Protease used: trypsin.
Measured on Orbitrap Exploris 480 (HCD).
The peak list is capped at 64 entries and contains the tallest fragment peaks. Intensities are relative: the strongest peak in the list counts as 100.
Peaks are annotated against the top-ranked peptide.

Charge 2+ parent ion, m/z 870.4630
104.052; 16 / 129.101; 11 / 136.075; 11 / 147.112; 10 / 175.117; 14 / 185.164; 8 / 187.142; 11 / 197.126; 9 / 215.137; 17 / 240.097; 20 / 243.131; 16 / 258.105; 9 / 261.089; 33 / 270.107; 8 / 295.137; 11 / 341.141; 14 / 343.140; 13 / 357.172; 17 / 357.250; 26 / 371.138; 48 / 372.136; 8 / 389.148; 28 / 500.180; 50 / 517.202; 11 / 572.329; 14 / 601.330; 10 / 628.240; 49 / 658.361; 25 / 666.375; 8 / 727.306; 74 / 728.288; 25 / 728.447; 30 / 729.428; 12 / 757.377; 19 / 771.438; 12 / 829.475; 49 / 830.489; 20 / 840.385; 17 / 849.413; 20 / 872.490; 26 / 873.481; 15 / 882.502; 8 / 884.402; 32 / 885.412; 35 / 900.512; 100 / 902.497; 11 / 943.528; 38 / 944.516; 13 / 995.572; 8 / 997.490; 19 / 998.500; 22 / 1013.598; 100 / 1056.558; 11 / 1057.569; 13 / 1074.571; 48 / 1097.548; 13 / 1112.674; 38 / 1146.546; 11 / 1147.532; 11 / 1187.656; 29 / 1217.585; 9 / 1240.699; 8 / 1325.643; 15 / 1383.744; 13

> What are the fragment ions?
104.052 = immonium M, 129.101 = y1-H2O, 147.112 = y1, 240.097 = b2, 261.089 = internal-ME, 343.140 = a3, 357.250 = y3, 371.138 = b3, 389.148 = internal-QME, 500.180 = b4, 628.240 = b5, 727.306 = b6, 829.475 = y8, 840.385 = b7, 882.502 = y9-H2O, 900.512 = y9, 1013.598 = y10, 1112.674 = y11

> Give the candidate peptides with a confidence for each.
1) (pyro)-QQMEQVIATGVNTPIK | probable
Looks chimeric with: LENPVLMATIGGAQGLR, 2+, precursor 870.48. Ions: 175.117 = y1, 243.131 = b2, 658.361 = y7, 872.490 = y9, 943.528 = y10, 1074.571 = y11, 1187.656 = y12